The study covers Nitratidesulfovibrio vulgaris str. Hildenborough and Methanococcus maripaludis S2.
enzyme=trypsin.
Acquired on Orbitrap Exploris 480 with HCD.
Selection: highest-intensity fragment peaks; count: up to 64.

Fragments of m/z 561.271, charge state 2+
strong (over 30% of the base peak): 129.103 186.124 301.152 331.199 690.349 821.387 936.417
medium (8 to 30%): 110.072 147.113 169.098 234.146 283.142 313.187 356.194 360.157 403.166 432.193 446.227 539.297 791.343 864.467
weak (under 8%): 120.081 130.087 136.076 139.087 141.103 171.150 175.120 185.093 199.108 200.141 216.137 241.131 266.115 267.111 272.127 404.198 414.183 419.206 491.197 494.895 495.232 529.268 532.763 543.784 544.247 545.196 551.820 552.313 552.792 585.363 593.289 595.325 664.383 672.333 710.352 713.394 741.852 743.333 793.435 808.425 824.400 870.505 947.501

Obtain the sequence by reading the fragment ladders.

Precursor record: m/z 561.271 | charge 2+ | neutral mass 1120.527 Da.

y series (read from the C-terminus; start 19.018, water plus a proton):
y1 147.113: +128.095 = K
y2 234.146: +87.033 = S
y3 331.199: +97.053 = P
y4 446.227: +115.028 = D
y6 690.349: +244.122 = perhaps F + P, or L/I + M (order unknown)
y7 821.387: +131.038 = M
y8 936.417: +115.030 = D
Delta mass, final y ion to intact peptide (MH+): 185.12 = perhaps G + K (order unknown)

Starting from a proton (1.007), the b series reads from the N-terminus:
b2 186.124: +185.117 = perhaps G + K (order unknown)
b3 301.152: +115.028 = D
b4 432.193: +131.041 = M
b ion 791.343: +359.150 = an unresolved gap
Gap between the last b ion and the whole peptide (MH+, less water): 312.18 = an unresolved gap

That gives <185.117>DM<244.122>DPSK; these steps do not settle the rest.

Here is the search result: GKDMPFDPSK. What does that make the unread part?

185.117 Da is GK, whose residues add up to 185.116.
244.122 Da is PF, whose residues add up to 244.121.
The whole peptide comes to 1120.522 Da, against 1120.527 measured.

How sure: very strong
Peaks accounted for: 120.08 [Imm-F]; 129.10 [y1-H2O]; 130.09 [y1-NH3]; 147.11 [y1]; 169.10 [b2-NH3]; 185.09 [internal PS]; 186.12 [b2]; 216.14 [y2-H2O]; 234.15 [y2]; 283.14 [b3-H2O]; 301.15 [b3]; 313.19 [y3-H2O]; 331.20 [y3]; 360.16 [internal PFD]; 404.20 [a4]; 414.18 [b4-H2O]; 432.19 [b4]; 446.23 [y4]; 491.20 [internal DMPF]; 532.76 [y9^2+]; 672.33 [y6-H2O]; 690.35 [y6]; 791.34 [b7]; 821.39 [y7]; 936.42 [y8]